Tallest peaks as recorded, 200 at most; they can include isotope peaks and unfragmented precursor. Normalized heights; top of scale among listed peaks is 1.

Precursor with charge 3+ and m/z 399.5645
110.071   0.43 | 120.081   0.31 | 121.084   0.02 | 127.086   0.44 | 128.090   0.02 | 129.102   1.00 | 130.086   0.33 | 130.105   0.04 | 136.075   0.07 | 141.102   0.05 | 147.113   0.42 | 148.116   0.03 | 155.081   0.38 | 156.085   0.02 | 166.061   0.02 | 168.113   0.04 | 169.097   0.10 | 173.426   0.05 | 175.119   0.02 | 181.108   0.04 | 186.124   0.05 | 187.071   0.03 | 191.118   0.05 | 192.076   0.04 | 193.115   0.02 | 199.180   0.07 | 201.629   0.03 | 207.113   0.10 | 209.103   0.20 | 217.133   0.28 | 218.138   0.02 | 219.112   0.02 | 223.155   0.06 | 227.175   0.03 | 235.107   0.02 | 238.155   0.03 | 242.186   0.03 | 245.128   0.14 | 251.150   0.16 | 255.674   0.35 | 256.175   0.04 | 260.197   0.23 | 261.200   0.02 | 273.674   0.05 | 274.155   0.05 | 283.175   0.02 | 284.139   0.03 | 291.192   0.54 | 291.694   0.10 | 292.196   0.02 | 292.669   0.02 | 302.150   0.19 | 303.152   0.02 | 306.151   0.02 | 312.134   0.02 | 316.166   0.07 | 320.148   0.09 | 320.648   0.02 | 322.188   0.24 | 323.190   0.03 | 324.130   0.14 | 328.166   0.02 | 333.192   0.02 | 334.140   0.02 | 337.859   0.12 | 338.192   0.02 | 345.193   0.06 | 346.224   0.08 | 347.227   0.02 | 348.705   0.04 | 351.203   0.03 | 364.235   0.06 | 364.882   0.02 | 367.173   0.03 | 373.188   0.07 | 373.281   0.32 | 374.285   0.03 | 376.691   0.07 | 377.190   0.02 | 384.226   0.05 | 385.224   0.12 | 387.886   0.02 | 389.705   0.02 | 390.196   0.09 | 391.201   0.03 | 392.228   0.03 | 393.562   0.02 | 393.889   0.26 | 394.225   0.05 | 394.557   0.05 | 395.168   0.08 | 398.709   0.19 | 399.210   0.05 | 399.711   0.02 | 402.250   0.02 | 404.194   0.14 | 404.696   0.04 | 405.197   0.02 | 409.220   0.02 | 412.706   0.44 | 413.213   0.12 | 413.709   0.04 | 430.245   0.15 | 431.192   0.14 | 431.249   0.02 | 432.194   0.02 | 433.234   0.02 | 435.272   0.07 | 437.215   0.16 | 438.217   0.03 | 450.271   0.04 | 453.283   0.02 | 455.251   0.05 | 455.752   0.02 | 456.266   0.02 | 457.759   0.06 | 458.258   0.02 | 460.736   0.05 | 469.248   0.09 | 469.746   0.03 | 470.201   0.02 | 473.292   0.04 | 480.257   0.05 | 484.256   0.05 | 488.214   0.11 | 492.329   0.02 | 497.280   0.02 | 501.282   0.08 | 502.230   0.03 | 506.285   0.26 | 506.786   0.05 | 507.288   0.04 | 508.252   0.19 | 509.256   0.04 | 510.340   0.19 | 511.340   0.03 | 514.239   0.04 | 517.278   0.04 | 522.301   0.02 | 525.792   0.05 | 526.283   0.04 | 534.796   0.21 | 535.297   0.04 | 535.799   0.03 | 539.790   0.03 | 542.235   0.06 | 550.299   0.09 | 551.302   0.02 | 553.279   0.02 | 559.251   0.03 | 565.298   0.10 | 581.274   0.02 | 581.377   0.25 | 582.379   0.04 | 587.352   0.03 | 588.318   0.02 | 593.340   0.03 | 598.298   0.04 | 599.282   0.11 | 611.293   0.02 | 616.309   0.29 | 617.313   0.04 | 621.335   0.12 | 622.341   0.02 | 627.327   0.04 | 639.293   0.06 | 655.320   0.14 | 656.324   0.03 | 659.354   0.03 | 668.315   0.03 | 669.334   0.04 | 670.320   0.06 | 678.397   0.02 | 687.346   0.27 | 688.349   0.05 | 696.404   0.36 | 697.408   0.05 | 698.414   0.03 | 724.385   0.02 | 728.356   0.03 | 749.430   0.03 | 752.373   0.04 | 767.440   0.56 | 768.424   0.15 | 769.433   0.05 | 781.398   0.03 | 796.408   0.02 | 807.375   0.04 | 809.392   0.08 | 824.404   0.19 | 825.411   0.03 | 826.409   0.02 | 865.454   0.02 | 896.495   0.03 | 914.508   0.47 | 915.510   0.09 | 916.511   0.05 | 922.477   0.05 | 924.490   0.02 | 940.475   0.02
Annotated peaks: 147.113 = y1 | 260.197 = y2 | 373.281 = y3 | 510.340 = y4 | 255.674 = y4 2+ | 581.377 = y5 | 291.192 = y5 2+ | 696.404 = y6 | 348.705 = y6 2+ | 767.440 = y7 | 384.226 = y7 2+ | 914.508 = y8 | 457.759 = y8 2+ | 506.285 = y9 2+ | 337.859 = y9 3+ | 534.796 = y10 2+ | 186.124 = b2 | 283.175 = b3 | 430.245 = b4 | 501.282 = b5 | 616.309 = b6 | 687.346 = b7 | 824.404 = b8 | 412.706 = b8 2+ | 469.248 = b9 2+ | 525.792 = b10 2+ | 129.102 = y1-H2O | 130.086 = y1-NH3 | 242.186 = y2-H2O | 492.329 = y4-H2O | 678.397 = y6-H2O | 749.430 = y7-H2O | 896.495 = y8-H2O | 497.280 = y9-H2O 2+ | 526.283 = y10-NH3 2+ | 168.113 = b2-H2O | 169.097 = b2-NH3 | 207.113 = b4-NH3 2+ | 484.256 = b5-NH3 | 598.298 = b6-H2O | 599.282 = b6-NH3 | 669.334 = b7-H2O | 670.320 = b7-NH3 | 807.375 = b8-NH3 | 404.194 = b8-NH3 2+ | 460.736 = b9-NH3 2+ | 517.278 = b10-NH3 2+ | 402.250 = a4 | 588.318 = a6 | 659.354 = a7 | 796.408 = a8 | 393.562 = precursor-H2O 3+ | 393.889 = precursor-NH3 3+ | 127.086 = GP-CO internal | 155.081 = GP internal | 181.108 = AH-CO internal | 187.071 = AD internal | 191.118 = FA-CO internal | 199.180 = LL-CO internal | 209.103 = AH internal | 217.133 = PF-CO internal | 219.112 = FA internal | 223.155 = HL-CO internal | 227.175 = LL internal | 245.128 = PF internal | 251.150 = HL internal | 302.150 = GPF internal | 316.166 = PFA internal | 322.188 = AHL internal | 324.130 = DAH internal | 334.140 = FAD internal | 364.235 = HLL internal | 373.188 = GPFA internal | 395.168 = ADAH internal | 431.192 = PFAD internal | 435.272 = AHLL internal | 437.215 = DAHL internal | 502.230 = PFADA internal | 639.293 = PFADAH internal | 110.071 = imm(H) | 120.081 = imm(F) | 121.084 = imm(F) 13C | 128.090 = GP-CO internal 13C | 130.105 = y1-H2O 13C | 148.116 = y1 13C | 156.085 = GP internal 13C | 218.138 = PF-CO internal 13C | 256.175 = y4 2+ 13C | 261.200 = y2 13C | 291.694 = y5 2+ 13C | 292.196 = y5 2+ 13C2 | 303.152 = GPF internal 13C | 323.190 = AHL internal 13C | 338.192 = y9 3+ 13C | 374.285 = y3 13C | 394.225 = precursor-NH3 3+ 13C | 394.557 = precursor-NH3 3+ 13C2 | 404.696 = b8-NH3 2+ 13C | 405.197 = b8-NH3 2+ 13C2 | 431.249 = b4 13C | 432.194 = PFAD internal 13C | 438.217 = DAHL internal 13C | 458.258 = y8 2+ 13C | 469.746 = b9 2+ 13C | 506.786 = y9 2+ 13C | 507.288 = y9 2+ 13C2 | 511.340 = y4 13C | 535.297 = y10 2+ 13C | 535.799 = y10 2+ 13C2 | 582.379 = y5 13C | 617.313 = b6 13C | 688.349 = b7 13C | 697.408 = y6 13C | 698.414 = y6 13C2 | 825.411 = b8 13C | 826.409 = b8 13C2 | 915.510 = y8 13C | 916.511 = y8 13C2
Possible identities:
1. KGPFADAHLLK	very strong
PTMs: none | Calculated monoisotopic mass: 1195.6713 Da | Mass error: +0.3 ppm

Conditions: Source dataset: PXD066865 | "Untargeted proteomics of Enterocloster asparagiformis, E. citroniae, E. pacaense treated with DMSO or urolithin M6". Proteins were digested with trypsin. Measured on Orbitrap Fusion.